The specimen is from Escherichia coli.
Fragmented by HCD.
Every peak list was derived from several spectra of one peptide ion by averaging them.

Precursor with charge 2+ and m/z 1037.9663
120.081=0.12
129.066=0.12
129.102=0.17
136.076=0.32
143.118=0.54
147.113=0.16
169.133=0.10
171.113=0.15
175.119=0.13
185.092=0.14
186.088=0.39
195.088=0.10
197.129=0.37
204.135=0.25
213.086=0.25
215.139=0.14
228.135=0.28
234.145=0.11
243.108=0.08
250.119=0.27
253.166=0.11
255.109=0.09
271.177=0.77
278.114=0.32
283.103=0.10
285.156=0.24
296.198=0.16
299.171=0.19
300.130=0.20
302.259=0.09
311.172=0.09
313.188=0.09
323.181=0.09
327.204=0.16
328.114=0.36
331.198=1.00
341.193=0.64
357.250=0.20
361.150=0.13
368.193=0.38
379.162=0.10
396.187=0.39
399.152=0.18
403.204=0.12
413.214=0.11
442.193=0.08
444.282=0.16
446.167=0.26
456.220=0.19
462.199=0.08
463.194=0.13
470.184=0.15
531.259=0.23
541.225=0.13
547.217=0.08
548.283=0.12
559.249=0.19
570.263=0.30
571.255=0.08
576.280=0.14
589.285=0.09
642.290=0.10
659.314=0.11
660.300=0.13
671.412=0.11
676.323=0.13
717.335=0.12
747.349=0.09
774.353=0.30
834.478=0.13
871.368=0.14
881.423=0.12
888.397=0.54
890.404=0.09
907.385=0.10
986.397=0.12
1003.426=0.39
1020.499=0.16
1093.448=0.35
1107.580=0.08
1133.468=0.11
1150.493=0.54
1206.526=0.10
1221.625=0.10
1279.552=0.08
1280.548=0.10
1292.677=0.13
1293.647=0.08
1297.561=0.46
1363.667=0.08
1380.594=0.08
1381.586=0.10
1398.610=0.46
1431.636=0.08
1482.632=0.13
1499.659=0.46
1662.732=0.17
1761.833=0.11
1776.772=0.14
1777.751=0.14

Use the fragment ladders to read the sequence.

Taking the precursor at m/z 1037.9663 with its charge of 2+, we get a neutral mass of 2073.918 Da.

The y series goes from the C-terminus, and its starting value is water plus a proton (19.018):
y1 147.113: +128.095 = K
y2 204.135: +57.022 = G
y3 341.193: +137.058 = H
y4 456.220: +115.027 = D
y5 570.263: +114.043 = N
y6 717.335: +147.072 = F
y7 774.353: +57.018 = G
y8 888.397: +114.044 = N
y9 1003.426: +115.029 = D
y10 1150.493: +147.067 = F
y11 1297.561: +147.068 = F
y12 1398.610: +101.049 = T
y13 1499.659: +101.049 = T
y14 1662.732: +163.073 = Y
y15 1776.772: +114.040 = N
From the final y ion to the whole peptide (MH+): 298.15 = a gap of unknown composition

b series, N-terminal residue first, counted from a proton (1.007):
b? 129.066: +128.059 = a mass that would fit Q, or A + G
b? 186.088: +57.022 = G
b? 299.171: +113.083 = L/I
b? 413.214: +114.043 = N
b? 576.280: +163.066 = Y

Partial sequence: (128.059 Da)GLNYTTFFDNGFNDHGK. L stands for leucine or isoleucine, which have the same mass.

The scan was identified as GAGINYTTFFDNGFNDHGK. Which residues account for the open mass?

Gap 128.059 -> GA (128.059)
Its calculated mass is 2073.918 Da, and the precursor gives 2073.918.

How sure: almost certain
Fragment annotation: 147.113 y1 +K, 204.135 y2 +G, 341.193 y3 +H, 456.220 y4 +D, 570.263 y5 +N, 717.335 y6 +F, 774.353 y7 +G, 888.397 y8 +N, 1003.426 y9 +D, 1150.493 y10 +F, 1297.561 y11 +F, 1398.610 y12 +T, 1499.659 y13 +T, 1662.732 y14 +Y, 1776.772 y15 +N, 129.066 b2 +GA, 186.088 b3 +G, 299.171 b4 +I, 413.214 b5 +N, 576.280 b6 +Y, 129.102 y1-H2O, 323.181 y3-H2O, 871.368 y8-NH3, 986.397 y9-NH3, 1133.468 y10-NH3, 1279.552 y11-H2O, 1280.548 y11-NH3, 1380.594 y12-H2O, 1381.586 y12-NH3, 1482.632 y13-NH3, 396.187 b5-NH3, 559.249 b6-NH3, 659.314 b7-H2O, 660.300 b7-NH3, 271.177 a4, 548.283 a6, 143.118 internal GI-CO, 171.113 internal GI, 195.088 internal HG, 228.135 internal IN, 250.119 internal NY-CO, 278.114 internal NY, 285.156 internal GIN, 361.150 internal NYT-H2O, 379.162 internal NYT, 120.081 F immonium, 136.076 Y immonium, 1777.751 y15 iso1